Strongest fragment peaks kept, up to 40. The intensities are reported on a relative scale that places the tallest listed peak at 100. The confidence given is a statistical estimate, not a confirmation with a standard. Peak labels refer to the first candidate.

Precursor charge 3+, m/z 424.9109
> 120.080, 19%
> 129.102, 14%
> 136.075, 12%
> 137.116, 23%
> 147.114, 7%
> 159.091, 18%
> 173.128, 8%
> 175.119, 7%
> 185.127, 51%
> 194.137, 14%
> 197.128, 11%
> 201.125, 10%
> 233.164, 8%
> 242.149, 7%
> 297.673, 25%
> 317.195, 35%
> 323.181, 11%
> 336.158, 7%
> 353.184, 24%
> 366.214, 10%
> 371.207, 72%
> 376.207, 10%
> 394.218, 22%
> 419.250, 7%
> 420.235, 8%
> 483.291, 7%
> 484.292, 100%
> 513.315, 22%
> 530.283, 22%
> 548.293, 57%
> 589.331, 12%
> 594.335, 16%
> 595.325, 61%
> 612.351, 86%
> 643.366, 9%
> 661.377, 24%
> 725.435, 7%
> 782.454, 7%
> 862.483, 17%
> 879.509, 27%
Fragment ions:
185.127	y1 +R[+10.0083]
371.207	y2 +W
484.292	y3 +I
612.351	y4 +Q
725.435	y5 +L
782.454	y6 +G
879.509	y7 +P
394.218	b4
548.293	b6 +PG
661.377	b7 +L
595.325	y4-NH3
862.483	y7-NH3
376.207	b4-H2O
530.283	b6-H2O
643.366	b7-H2O
194.137	internal GK[+8.0142]
242.149	internal LQ
323.181	internal GK[+8.0142]E
420.235	internal GK[+8.0142]EP
159.091	immonium W
Leading candidate: AGK[+8.0142]EPGLQIWR[+10.0083] (firm, 99%)
Theoretical neutral mass: 1271.7105 Da
Error: +0.3 ppm
Backbone bonds with an ion: 7 of 10
Neutral mass: 1271.711 Da
Order not fixed by the main ion series: A1-E4

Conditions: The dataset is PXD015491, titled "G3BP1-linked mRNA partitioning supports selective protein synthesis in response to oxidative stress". Taxonomy: Homo sapiens. The sample: strain: PC-3; material: cells; extract: streptavidin pull-down of APEX-biotinylated proteins; silac mix: light empty-vector APEX control and heavy APEX-G3BP1. Digestion was done with trypsin. MS/MS on Orbitrap Fusion Lumos, fragmentation by HCD.